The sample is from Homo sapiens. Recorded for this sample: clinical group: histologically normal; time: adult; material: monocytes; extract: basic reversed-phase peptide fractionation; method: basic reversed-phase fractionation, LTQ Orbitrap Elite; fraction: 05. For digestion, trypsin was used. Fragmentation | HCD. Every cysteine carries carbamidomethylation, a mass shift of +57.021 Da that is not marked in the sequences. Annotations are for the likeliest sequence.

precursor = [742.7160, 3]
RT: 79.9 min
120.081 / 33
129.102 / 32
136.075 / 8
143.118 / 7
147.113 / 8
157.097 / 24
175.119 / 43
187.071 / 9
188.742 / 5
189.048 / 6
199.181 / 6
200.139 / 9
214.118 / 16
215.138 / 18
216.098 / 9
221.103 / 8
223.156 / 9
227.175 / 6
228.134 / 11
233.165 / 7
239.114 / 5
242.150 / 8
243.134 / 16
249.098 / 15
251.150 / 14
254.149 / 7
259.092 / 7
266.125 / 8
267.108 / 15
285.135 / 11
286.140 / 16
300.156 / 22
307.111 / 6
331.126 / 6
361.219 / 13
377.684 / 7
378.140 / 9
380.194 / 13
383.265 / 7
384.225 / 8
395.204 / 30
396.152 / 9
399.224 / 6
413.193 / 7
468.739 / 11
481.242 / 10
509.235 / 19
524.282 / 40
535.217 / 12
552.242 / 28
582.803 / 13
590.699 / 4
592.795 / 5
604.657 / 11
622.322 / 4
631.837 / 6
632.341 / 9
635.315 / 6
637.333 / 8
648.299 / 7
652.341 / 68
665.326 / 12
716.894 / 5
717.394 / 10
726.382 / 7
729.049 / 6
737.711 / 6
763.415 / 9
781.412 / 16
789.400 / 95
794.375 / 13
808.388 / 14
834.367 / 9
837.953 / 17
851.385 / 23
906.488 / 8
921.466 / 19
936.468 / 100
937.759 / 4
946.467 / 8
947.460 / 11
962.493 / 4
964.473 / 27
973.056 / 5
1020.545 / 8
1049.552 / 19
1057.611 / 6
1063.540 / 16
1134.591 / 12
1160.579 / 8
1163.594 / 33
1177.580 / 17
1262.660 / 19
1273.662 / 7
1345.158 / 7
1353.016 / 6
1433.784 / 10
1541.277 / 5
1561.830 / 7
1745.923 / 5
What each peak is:
y(1)+ 175.119
y(3)+ 361.219
y(4)+ 524.282
y(5)+ 652.341
y(6)+ 789.400
y(6)++ 395.204
y(7)+ 936.468
y(7)++ 468.739
y(8)+ 1049.552
y(9)+ 1163.594
y(10)+ 1262.660
y(10)++ 631.837
y(12)++ 716.894
y(13)++ 781.412
y(14)++ 837.953
y(15)++ 906.488
y(15)+++ 604.657
b(1)+ 157.097
b(2)+ 286.140
b(4)+ 552.242
b(5)+ 665.326
b(6)+ 794.375
b(7)+ 851.385
b(8)+ 964.473
b(9)+ 1063.540
b(10)+ 1177.580
y(5)-NH3+ 635.315
y(16)-NH3++ 962.493
b(8)-H2O+ 946.467
a(1)+ 129.102
a(5)+ 637.333
int(EG) 187.071
int(NI-CO) 200.139
int(VN) 214.118
int(LE-CO) 215.138
int(HL-CO) 223.156
int(NI) 228.134
int(EH-CO) 239.114
int(LE) 243.134
int(EH-H2O) 249.098
int(HL) 251.150
int(EE) 259.092
int(HQ) 266.125
int(EH) 267.108
int(FH) 285.135
int(LEG) 300.156
int(EEH-H2O) 378.140
int(EHL) 380.194
int(GIVN) 384.225
int(EEH) 396.152
int(EGIV) 399.224
int(FHQ) 413.193
int(EEHL) 509.235
imm. F 120.081
imm. Y 136.075
y(10)++ 13C 632.341
Peptide call: (carb)-LEEHLEGIVNIFHQYSVR - 0.99
Chemical formula: C100H152N28O30
Calculated monoisotopic mass: 2225.1229 Da
Precursor mass error: +1.5 ppm
Matched intensity: 76%
From protein: Protein S100-A12 (S100A12, P80511)
Taxon: Homo sapiens
Precursor neutral mass: 2225.126 Da